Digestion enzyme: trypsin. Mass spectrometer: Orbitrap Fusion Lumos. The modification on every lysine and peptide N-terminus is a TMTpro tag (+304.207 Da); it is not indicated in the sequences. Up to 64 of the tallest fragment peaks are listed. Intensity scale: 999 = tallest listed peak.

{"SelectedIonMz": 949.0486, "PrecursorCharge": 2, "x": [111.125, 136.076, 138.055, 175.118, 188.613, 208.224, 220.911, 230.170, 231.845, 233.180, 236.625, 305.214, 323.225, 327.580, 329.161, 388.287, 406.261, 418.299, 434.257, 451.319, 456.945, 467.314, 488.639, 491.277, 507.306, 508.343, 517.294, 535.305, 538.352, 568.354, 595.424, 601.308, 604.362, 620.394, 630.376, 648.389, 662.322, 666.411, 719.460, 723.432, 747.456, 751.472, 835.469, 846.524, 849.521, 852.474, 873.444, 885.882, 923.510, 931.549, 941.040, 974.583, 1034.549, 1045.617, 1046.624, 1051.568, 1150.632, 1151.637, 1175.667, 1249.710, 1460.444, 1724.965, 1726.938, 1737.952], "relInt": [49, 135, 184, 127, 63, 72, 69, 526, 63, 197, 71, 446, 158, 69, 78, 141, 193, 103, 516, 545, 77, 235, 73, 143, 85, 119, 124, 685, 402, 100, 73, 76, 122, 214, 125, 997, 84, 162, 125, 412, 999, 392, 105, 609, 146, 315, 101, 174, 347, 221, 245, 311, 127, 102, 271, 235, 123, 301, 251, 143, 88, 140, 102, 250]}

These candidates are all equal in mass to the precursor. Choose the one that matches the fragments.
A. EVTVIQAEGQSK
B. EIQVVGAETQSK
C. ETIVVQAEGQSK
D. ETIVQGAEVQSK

ETIVVQAEGQSK, candidate C. b and y ions matched in the spectrum: 11 for A, 4 for B, 16 for C and 9 for D.

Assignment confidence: 99%
Ions assigned:
m/z 747.456: b4
m/z 648.389: b3
m/z 535.305: b2
m/z 846.524: b5
m/z 451.319: y1
m/z 434.257: b1
m/z 305.214: cleaved tag
m/z 723.432: y4
m/z 538.352: y2
m/z 923.510: y6
m/z 852.474: y5
m/z 974.583: b6
m/z 1051.568: y7
m/z 620.394: a3
m/z 406.261: a1
m/z 666.411: y3
m/z 1249.710: y9
m/z 1034.549: y7-NH3
m/z 630.376: b3-H2O
m/z 719.460: a4
m/z 517.294: b2-H2O
m/z 1150.632: y8
m/z 1045.617: b7
m/z 507.306: a2